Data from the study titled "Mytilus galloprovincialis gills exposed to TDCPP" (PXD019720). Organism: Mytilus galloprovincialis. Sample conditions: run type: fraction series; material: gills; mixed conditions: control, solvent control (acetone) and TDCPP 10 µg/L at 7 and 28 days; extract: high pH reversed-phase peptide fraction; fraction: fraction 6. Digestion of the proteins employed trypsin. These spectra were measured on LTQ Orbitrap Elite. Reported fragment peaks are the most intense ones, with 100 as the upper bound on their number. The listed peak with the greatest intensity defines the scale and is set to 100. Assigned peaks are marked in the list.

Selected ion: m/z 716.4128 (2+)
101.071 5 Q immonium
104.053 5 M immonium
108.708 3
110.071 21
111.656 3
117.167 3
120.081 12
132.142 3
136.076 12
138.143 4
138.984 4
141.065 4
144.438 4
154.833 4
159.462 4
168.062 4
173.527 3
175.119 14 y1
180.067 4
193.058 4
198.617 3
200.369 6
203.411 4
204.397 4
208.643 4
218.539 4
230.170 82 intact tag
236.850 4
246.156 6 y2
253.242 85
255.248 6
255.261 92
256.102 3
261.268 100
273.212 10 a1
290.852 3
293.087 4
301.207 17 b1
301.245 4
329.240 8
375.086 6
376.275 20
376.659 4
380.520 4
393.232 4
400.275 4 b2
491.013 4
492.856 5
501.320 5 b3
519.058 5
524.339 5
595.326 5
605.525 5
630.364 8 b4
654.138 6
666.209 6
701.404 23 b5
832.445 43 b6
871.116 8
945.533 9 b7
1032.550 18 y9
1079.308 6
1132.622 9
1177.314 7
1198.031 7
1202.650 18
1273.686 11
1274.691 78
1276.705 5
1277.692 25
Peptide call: [TMT6plex]-AVTEAMLIQAR
Reliability: high
Alternative assignments: none
PTMs: a TMT 6/10/11-plex tag on the N-terminus | Precursor error: -0.5 ppm | Intensity explained: 26% | Protein match: Cilia- and flagella-associated protein 45 (MGAL_10B036346, A0A8B6EZW6) | Position in protein: 424-434